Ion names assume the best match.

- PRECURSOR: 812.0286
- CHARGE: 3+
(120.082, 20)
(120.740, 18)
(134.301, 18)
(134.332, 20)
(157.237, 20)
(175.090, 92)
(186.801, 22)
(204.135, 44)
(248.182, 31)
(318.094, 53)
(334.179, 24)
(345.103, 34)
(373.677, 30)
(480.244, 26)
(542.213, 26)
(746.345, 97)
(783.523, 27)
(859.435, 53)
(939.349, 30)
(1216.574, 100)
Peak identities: 204.135 = y2 +GK, 480.244 = y4 +FE, 746.345 = y6 +HE, 373.677 = y6++, 859.435 = y7 +L, 1216.574 = y10 +DEL, 175.090 = a2, 318.094 = internal-SDD, 345.103 = internal-DND, 120.082 = F immonium
Likeliest peptide: MAQSDDLDNDIDELLHEFEGK - highly likely
Share of listed intensity explained: 70%
Bond coverage: 5 of 20
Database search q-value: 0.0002

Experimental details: Species listed for the study: Spodoptera frugiperda and Trichoplusia ni. Recorded for this sample: strain: High Five; material: cells; extract: tryptic peptides, high pH reversed-phase prefractionated; method: MaxQuant Andromeda peak list, HCD FTMS. Digested with trypsin. Fragment m/z values are singly charged equivalents where a charge could be assigned, and as recorded otherwise.